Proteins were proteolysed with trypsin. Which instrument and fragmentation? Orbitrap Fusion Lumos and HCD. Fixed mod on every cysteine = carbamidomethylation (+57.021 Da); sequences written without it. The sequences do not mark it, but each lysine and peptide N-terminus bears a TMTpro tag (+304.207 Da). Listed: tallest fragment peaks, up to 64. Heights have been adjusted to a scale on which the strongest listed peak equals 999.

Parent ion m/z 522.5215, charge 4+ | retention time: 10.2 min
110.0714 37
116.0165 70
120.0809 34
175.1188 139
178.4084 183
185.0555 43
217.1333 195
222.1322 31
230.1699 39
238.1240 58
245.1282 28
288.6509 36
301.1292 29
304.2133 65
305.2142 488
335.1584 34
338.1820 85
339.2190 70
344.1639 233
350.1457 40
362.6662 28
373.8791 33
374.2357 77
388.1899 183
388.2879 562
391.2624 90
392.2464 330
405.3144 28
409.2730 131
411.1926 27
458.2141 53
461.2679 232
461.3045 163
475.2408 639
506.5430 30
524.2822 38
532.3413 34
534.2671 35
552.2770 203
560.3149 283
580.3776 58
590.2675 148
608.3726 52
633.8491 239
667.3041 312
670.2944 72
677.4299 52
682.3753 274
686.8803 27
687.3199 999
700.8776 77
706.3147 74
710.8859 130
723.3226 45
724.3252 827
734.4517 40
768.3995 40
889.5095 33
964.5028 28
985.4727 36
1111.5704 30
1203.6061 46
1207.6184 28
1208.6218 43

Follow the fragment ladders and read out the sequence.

The neutral mass calculated from the precursor m/z 522.5215 and charge 4+ is 2086.057 Da.

y ions in order from the C-terminus, measured from water plus a proton (19.018):
y1 175.1188: +156.1010 = R
y2 338.1820: +163.0632 = Y
y3 475.2408: +137.0588 = H
y4 590.2675: +115.0267 = D
y5 687.3199: +97.0524 = P
Delta mass, final y ion to intact peptide (MH+): 1399.74 = a gap (residues unknown)

b ladder (N-terminus first), start = proton (1.007):
b1 392.2464: +391.2391 = S with the terminal +304.21
b2 552.2770: +160.0306 = C(+57.02)
b3 667.3041: +115.0271 = D
b4 724.3252: +57.0211 = G

b 724.3252 plus y 687.3199 differs from the neutral mass plus two protons by 676.43 = a gap (residues unknown)

Partial sequence: SCDG[676.43 Da]PDHYR.

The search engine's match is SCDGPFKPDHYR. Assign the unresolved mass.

676.43 Da is PFK[TMTpro], whose residues add up to 676.423.
Calculated mass 2086.055 Da; observed 2086.057 Da.

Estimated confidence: 99%
Explained peaks:
110.0714,H immonium
120.0809,F immonium
175.1188,y1+
217.1333,internal-PF-CO
238.1240,y3++
245.1282,internal-PF
301.1292,internal-HY
305.2142,whole tag
335.1584,y5-H2O++
338.1820,y2+
344.1639,y5++
350.1457,internal-PDH
373.8791,y6+++
392.2464,b1+
458.2141,y3-NH3+
475.2408,y3+
524.2822,a2+
534.2671,b2-H2O+
552.2770,b2+
560.3149,y6++
580.3776,internal-FK
590.2675,y4+
633.8491,y7++
667.3041,b3+
670.2944,y5-NH3+
677.4299,internal-PFK
682.3753,y8++
687.3199,y5+
700.8776,b7++
706.3147,b4-H2O+
710.8859,y9++
724.3252,b4+
734.4517,internal-GPFK
768.3995,y10++
889.5095,internal-PFKPD